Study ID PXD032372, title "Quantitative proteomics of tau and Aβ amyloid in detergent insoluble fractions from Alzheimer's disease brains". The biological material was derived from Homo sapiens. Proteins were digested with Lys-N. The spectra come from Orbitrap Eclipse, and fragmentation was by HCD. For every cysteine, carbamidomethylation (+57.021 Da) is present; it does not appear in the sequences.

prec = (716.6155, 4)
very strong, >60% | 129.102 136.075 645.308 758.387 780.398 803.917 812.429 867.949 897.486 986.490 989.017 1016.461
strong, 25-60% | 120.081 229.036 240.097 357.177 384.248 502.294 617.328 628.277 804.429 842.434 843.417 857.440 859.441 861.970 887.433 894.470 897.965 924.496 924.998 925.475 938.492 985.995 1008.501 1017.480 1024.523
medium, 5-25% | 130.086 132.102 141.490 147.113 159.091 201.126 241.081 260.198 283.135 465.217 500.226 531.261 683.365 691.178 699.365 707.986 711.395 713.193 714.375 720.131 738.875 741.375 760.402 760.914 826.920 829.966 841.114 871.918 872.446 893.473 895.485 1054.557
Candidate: KCIENLEELQSLRELDLYDNQIK (0.99)
Mods: only the fixed ones
Elemental formula: C123H203N33O43S
Calculated monoisotopic mass: 2862.4433 Da
Error: -3.6 ppm
Share of listed intensity explained: 56%
Cleavages seen: 15 of 22
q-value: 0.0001
From protein: Protein phosphatase 1 regulatory subunit 7 (PPP1R7, Q15435)
Measured neutral mass: 2862.433 Da
Annotated peaks: 129.10 y1-H2O | 130.09 y1-NH3 | 136.08 immonium Y | 147.11 y1 | 201.13 internal SL | 260.20 y2 | 357.18 internal IEN | 500.23 b8-NH3²⁺ | 502.29 y4 | 531.26 b4 | 617.33 y5 | 628.28 b5-NH3 | 645.31 b5 | 741.38 b6-NH3 | 758.39 b6 | 760.40 y12²⁺ | 780.40 y6 | 803.92 y13²⁺ | 859.44 y14-NH3²⁺ | 867.95 y14²⁺ | 887.43 b7 | 893.47 y7 | 924.50 y15²⁺ | 925.00 y15²⁺+i | 986.00 b16²⁺ | 986.49 b16²⁺+i | 989.02 y16²⁺ | 1008.50 y8 | 1016.46 b8